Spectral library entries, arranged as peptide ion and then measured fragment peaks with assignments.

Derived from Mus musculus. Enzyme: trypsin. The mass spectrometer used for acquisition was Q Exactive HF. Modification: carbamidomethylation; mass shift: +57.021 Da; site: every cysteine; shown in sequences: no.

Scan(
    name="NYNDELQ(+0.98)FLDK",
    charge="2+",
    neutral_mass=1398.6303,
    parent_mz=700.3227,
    msms=[(101.072,44),(102.055,113,"imm(E)"),(110.072,42),(120.081,373,"imm(F)"),(129.102,217,"y1-H2O"),(130.086,120,"y1-NH3"),(133.043,152),(136.076,782,"imm(Y)"),(136.081,39),(146.060,44),(147.113,221,"y1"),(171.113,47),(173.092,136),(175.119,112),(196.144,93),(197.129,177),(201.087,49),(201.123,47),(214.155,367),(224.139,43),(230.077,55),(232.111,49),(233.092,160),(242.150,96),(243.134,52),(244.129,40,"y2-H2O"),(244.166,136),(245.076,80),(250.119,672,"a2"),(260.196,47),(261.087,54,"b2-NH3"),(262.140,146,"y2"),(278.113,157,"b2"),(341.218,455),(359.119,122,"NDE internal"),(375.223,100,"y3"),(385.153,274),(393.140,160,"YND internal"),(402.181,46),(428.252,207),(472.203,44,"NDEL internal"),(484.223,55),(504.171,46),(522.182,138,"YNDE internal"),(522.292,171,"y4"),(586.514,42),(598.009,42),(607.273,154),(607.342,79),(643.749,43),(651.333,102,"y5"),(691.862,291),(764.419,56,"y6"),(766.388,999),(801.418,177),(879.475,101),(893.463,85,"y7"),(900.482,215),(999.555,106),(1008.494,177,"y8"),(1010.485,44),(1082.532,39),(1122.533,207,"y9"),(1159.589,253)]
)
Confidence: 99%